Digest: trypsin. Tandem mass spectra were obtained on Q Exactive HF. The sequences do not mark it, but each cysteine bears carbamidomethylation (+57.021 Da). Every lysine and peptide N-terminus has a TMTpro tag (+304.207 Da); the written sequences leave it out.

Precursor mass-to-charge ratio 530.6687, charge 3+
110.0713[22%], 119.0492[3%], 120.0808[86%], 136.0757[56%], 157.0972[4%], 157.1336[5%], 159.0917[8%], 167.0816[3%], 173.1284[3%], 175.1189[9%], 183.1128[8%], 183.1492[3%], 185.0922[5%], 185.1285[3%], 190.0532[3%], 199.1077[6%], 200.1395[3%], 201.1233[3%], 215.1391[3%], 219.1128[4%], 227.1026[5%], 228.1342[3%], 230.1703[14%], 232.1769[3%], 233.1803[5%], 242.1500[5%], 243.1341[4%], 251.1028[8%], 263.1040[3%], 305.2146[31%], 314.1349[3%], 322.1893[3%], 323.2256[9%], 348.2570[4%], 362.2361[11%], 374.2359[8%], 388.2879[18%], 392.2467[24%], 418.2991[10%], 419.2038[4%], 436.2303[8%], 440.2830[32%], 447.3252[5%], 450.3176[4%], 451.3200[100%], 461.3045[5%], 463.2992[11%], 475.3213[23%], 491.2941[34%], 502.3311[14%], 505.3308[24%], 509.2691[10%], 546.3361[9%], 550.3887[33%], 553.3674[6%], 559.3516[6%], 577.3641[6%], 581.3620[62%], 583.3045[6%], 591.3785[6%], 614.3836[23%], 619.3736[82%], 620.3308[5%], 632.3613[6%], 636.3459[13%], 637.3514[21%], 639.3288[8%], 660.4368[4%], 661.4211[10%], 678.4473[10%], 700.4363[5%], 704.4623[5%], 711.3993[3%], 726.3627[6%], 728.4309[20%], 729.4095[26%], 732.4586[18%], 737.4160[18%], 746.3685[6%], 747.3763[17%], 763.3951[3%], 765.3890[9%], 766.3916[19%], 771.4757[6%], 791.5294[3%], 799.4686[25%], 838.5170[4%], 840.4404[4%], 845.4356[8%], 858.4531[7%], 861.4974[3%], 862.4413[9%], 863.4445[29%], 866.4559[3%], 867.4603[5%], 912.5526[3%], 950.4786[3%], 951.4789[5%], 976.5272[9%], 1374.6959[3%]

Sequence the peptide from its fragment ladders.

The precursor at m/z 530.6687 with charge 3+ has a neutral mass of 1588.984 Da.

y-ion series, C-terminus onward, starting at 19.018 (water plus a proton):
y1 451.3200: +432.3022 = K(+304.21)
y2 550.3887: +99.0687 = V
y3 678.4473: +128.0586 = Q
y4 791.5294: +113.0821 = L/I
How far from the last y ion to MH+? 798.46 = a gap (residues unknown)

b series read N-terminus first; origin at a proton (1.007):
b2 581.3620: +580.3547 = possibly L/I + Y, after taking off the terminal +304.21 (order not shown)
b3 728.4309: +147.0689 = F
b4 799.4686: +71.0377 = A
b5 912.5526: +113.0840 = L/I
Last b ion to whole peptide (MH+, less water): 659.43 = a gap (residues unknown)

Putting the steps together: (580.3547 Da)FALQVK. This is not a full sequence. L stands for leucine or isoleucine, which have the same mass.

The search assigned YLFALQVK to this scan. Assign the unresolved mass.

(tmtpro)-YL weighs 580.355, for the gap of 580.3547.
Calculated mass 1588.984 Da; observed 1588.984 Da.

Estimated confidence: 99%
Fragment annotation: y1 at 451.3200, y2 at 550.3887, y3 at 678.4473, y4 at 791.5294, b2 at 581.3620, b3 at 728.4309, b4 at 799.4686, b5 at 912.5526, y3-H2O at 660.4368, y3-NH3 at 661.4211, a1 at 440.2830, a2 at 553.3674, a3 at 700.4363, a4 at 771.4757, F immonium at 120.0808, Y immonium at 136.0757, whole tag at 305.2146